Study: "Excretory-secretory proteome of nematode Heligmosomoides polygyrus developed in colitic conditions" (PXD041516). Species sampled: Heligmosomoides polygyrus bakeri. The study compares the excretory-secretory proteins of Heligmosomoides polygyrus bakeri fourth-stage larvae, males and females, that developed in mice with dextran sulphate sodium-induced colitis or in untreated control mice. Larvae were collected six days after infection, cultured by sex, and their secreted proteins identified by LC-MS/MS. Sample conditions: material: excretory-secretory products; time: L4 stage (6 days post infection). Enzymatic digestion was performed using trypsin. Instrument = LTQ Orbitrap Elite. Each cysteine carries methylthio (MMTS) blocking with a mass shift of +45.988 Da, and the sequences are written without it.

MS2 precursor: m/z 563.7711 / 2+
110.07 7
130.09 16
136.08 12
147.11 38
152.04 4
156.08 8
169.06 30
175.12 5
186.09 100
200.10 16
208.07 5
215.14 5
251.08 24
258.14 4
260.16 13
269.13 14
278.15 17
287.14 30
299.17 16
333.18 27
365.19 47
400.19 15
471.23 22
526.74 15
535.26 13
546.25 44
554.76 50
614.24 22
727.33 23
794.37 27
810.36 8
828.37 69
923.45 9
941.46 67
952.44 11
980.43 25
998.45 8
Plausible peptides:
- GQLTISGDGEK and a sodium ion in place of a proton (+21.982 Da), position not fixed by the fragments, fairly high
Protein's organism: Heligmosomoides polygyrus
Ions assigned: 130.09 y1-NH3; 147.11 y1; 169.06 b2-NH3; 186.09 b2; 215.14 int(LT); 258.14 y2-H2O; 299.17 b3; 333.18 y3; 471.23 y9(2+); 526.74 y10-NH3(2+); 535.26 y10(2+); 614.24 y6; 727.33 y7; 794.37 b8; 810.36 y8-H2O; 828.37 y8; 923.45 y9-H2O; 941.46 y9; 952.44 a10; 980.43 b10